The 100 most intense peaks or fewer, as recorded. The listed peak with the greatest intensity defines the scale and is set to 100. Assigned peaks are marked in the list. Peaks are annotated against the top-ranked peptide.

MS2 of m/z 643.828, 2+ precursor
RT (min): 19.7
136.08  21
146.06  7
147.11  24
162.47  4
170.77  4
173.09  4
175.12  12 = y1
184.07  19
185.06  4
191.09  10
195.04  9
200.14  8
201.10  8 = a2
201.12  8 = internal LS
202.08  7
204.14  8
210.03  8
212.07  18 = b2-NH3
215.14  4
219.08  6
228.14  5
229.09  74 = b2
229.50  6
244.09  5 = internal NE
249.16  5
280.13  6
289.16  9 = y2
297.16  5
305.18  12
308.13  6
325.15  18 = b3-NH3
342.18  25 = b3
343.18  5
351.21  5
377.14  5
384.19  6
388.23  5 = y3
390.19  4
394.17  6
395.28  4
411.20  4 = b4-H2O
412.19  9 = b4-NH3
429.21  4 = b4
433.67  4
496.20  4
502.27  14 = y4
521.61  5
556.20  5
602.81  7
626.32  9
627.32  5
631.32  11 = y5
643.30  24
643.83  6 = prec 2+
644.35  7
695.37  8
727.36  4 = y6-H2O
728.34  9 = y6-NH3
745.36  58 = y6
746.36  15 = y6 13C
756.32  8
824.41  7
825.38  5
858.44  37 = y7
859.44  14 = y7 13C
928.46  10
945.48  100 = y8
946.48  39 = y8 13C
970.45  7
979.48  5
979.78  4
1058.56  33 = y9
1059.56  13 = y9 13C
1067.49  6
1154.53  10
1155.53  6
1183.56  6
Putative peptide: NNLSINENVNR (high)
Elemental formula: C51H87N19O20
Intensity explained: 59%
Observed mass: 1285.641 Da

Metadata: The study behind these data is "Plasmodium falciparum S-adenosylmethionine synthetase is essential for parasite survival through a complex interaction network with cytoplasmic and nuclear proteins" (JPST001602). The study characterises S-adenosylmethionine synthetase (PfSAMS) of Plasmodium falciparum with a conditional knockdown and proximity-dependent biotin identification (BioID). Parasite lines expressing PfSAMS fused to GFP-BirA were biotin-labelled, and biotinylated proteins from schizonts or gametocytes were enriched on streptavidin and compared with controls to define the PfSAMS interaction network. Sample details: organism: Plasmodium falciparum; strain: NF54; extract: streptavidin pull-down of biotinylated proteins; method: nanoLC-MS/MS Orbitrap Exploris 480 DDA positive mode. Proteins were proteolysed with trypsin. Fragmentation mode: HCD.